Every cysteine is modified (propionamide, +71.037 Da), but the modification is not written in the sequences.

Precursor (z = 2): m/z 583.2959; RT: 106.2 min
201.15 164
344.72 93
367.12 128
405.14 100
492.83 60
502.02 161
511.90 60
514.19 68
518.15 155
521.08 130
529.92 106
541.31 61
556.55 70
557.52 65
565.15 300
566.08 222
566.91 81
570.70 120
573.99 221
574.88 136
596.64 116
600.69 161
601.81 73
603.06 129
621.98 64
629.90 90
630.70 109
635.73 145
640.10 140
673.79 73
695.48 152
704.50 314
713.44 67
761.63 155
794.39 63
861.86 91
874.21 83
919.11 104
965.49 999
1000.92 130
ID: TVFNWIEEK (95%)
Modifications: none
Molecular formula: C55H80N12O16
Precursor error: -3.7 ppm
Explained intensity: 33%
Cleavages seen: 4 of 8
Source protein: Aldehyde ferredoxin oxidoreductase C-terminal domain-containing protein (Defa_04250, A0ABQ0E5E6)
Species: Desulfovibrio falkowii
Neutral mass: 1164.577 Da
Stretches of unproven order: T1-V2, F3-N4, E7-K9
Ions assigned: 405.14 y3, 518.15 y4, 704.50 y5, 965.49 y7, 201.15 b2, 761.63 b6

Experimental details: The sample is from Desulfovibrio falkowii. The sample: strain: G11 (DSM 7057); material: cells; medium: heterotrophic (acetate/H2/CO2/sulphate); time: late exponential phase. Proteins were proteolysed with trypsin. Acquired on LTQ Orbitrap with CID. Fragment tolerance: 0.5 m/z.